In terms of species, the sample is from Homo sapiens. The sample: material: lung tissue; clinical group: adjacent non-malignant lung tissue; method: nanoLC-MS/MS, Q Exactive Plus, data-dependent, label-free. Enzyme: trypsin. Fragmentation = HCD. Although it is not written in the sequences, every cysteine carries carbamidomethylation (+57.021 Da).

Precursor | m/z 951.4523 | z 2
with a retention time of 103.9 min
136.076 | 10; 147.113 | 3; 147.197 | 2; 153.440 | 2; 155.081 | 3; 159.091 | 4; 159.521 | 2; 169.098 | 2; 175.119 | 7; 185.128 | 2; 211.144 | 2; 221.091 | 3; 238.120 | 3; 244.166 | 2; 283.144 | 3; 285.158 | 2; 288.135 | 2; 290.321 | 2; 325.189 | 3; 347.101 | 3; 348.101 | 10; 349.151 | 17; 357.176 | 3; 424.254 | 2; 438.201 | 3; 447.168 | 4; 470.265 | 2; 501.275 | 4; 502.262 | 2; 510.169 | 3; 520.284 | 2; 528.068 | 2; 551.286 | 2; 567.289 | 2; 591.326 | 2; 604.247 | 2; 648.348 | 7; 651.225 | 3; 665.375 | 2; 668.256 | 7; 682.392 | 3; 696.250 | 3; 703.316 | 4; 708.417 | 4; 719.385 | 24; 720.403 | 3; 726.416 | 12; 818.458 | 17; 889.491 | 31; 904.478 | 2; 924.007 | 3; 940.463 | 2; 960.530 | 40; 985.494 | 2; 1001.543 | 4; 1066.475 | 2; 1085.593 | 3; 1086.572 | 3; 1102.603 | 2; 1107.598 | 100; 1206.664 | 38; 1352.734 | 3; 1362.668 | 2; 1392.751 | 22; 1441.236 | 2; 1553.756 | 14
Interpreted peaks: 175.119 y1, 648.348 y5, 719.385 y6, 818.458 y7, 889.491 y8, 960.530 y9, 1107.598 y10, 1206.664 y11, 1392.751 y12, 221.091 b2, 510.169 b4, 696.250 b5, 347.101 internal GQ(deam)C, 136.076 imm. Y, 159.091 imm. W
Matches:
  YGQ(deam)CWVFAAVACTVLR - 95%
Monoisotopic mass: 1900.8964 Da | Mass error: -3.3 ppm | Taxon: Homo sapiens | Order not fixed by the main ion series: Y1-G2, Q3-C4, C12-L15